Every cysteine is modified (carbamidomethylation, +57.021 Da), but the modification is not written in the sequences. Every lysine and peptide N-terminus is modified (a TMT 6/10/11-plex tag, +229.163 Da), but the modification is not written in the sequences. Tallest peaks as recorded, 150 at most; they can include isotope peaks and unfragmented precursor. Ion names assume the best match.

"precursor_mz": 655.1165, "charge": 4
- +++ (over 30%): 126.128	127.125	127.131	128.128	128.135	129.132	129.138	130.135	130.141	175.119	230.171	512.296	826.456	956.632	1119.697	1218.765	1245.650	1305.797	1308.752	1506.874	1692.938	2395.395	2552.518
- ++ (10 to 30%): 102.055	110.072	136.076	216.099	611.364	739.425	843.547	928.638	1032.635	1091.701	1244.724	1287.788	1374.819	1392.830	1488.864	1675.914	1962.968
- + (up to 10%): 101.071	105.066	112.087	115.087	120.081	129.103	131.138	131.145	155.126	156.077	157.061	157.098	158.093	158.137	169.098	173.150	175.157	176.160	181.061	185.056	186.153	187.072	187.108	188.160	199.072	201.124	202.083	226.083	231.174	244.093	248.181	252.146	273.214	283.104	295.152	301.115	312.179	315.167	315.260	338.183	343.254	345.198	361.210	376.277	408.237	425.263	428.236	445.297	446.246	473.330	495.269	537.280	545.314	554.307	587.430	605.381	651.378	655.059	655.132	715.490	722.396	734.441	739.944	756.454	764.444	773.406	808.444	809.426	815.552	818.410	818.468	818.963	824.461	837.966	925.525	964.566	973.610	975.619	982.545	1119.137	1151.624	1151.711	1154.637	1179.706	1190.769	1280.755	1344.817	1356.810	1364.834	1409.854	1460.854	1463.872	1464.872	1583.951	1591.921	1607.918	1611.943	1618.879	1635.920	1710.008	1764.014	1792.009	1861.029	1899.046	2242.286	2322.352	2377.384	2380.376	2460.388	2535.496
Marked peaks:
175.119	y1
312.179	y2
425.263	y3
512.296	y4
611.364	y5
739.425	y6
826.456	y7
925.525	y8
982.545	y9
587.430	b1
715.490	b2
843.547	b3
956.632	b4
1119.697	b5
1218.765	b6
1305.797	b7
1392.830	b8
1506.874	b9
1635.920	b10
818.468	b10^2+
1692.938	b11
1792.009	b12
158.093	y1-17
295.152	y2-17
408.237	y3-17
495.269	y4-17
722.396	y6-17
361.210	y6-18^2+
808.444	y7-18
809.426	y7-17
1287.788	b7-18
1374.819	b8-18
1488.864	b9-18
1618.879	b10-17
1675.914	b11-17
837.966	b11-18^2+
1861.029	b13-18
815.552	a3
928.638	a4
1091.701	a5
1190.769	a6
1364.834	a8
1607.918	a10
1764.014	a12
129.103	internal GV-28
157.098	internal GV
169.098	internal VS-18
187.072	internal EG
187.108	internal VS
201.124	internal SL
202.083	internal SN
216.099	internal SQ
226.083	internal NE-18
244.093	internal NE
283.104	internal NEG-18
301.115	internal NEG
315.167	internal VSQ
338.183	internal SLH
101.071	imm Q
102.055	imm E
110.072	imm H
112.087	imm R-17
136.076	imm Y
230.171	tag ion
126.128	reporter ion
127.125	reporter ion
127.131	reporter ion
128.128	reporter ion
128.135	reporter ion
129.132	reporter ion
129.138	reporter ion
130.135	reporter ion
130.141	reporter ion
131.138	reporter ion
131.145	reporter ion
231.174	tag ion M+1
818.963	b10^2+ M+1
Proposed peptide: KQQLYVSSNEGVSQVSLHR (0.90); alternatively QKQLYVSSNEGVSQVSLHR (0.05)
The order of two neighbouring residues is in doubt.
Modified residues: only the fixed ones
Calculated monoisotopic mass: 2616.4389 Da
Precursor mass error: -0.8 ppm
Share of listed intensity explained: 74%
Bonds covered: 18 of 18
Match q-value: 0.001
Taxon: Homo sapiens
Neutral mass: 2616.437 Da
Order not fixed by the main ion series: none

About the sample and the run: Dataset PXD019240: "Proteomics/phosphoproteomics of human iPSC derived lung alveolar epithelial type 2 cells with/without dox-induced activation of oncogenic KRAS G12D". The biological material was derived from Homo sapiens. Tryptic digestion, TMT 10-plex labelling of eight samples, pooling, basic reversed-phase HPLC into 12 fractions; each fraction analysed directly for proteome and after phosphopeptide enrichment; HCD on Q Exactive HF-X; MaxQuant/Andromeda peak lists. Experimental condition: strain: iPSC line with NKX2-1 GFP and SFTPC tdTomato reporters; material: iPSC-derived alveolar epithelial type 2 cells; genotype: doxycycline-inducible KRAS G12D in AAVS1; extract: whole proteome; tmt mix: doxycycline vs vehicle. Protease for the digest: trypsin. Source instrument: Q Exactive HF-X. Note that fragments of known charge are reported as if singly charged.